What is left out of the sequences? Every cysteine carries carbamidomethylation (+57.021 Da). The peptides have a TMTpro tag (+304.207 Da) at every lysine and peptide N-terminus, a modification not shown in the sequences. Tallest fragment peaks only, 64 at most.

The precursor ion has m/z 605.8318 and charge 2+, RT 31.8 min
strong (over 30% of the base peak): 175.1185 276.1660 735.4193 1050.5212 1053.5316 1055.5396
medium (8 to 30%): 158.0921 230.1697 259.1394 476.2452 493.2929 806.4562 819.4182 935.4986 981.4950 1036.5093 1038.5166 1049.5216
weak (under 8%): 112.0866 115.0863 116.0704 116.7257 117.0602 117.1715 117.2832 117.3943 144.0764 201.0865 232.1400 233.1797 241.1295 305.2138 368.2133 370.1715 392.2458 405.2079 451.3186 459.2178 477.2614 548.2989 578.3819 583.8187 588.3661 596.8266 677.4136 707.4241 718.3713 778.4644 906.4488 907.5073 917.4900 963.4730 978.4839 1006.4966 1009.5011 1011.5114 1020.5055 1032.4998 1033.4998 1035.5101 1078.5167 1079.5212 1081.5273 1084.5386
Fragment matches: 175.1185 -> y1 +R; 276.1660 -> y2 +T; 405.2079 -> y3 +E; 476.2452 -> y4 +A; 718.3713 -> y6 +LE; 819.4182 -> y7 +T; 392.2458 -> b1 +S; 493.2929 -> b2 +T; 735.4193 -> b4 +LE; 806.4562 -> b5 +A; 935.4986 -> b6 +E; 158.0921 -> y1-NH3; 259.1394 -> y2-NH3; 459.2178 -> y4-NH3; 588.3661 -> b3-H2O; 917.4900 -> b6-H2O; 578.3819 -> a3; 707.4241 -> a4; 778.4644 -> a5; 907.5073 -> a6; 596.8266 -> p-H2O 2+; 112.0866 -> imm. R-NH3; 305.2138 -> cleaved tag
ID: STLEAETR - 0.99
PTMs: only the fixed ones
Calculated monoisotopic mass: 1209.6526 Da
Intensity explained: 41%
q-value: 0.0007
Source protein: Desmoplakin (DSP, P15924)
Protein's organism: Homo sapiens
Observed mass: 1209.649 Da

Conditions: Derived from Homo sapiens. Enzyme used for proteolysis: trypsin. MS2 spectra: HCD, acquired on Orbitrap Exploris 480.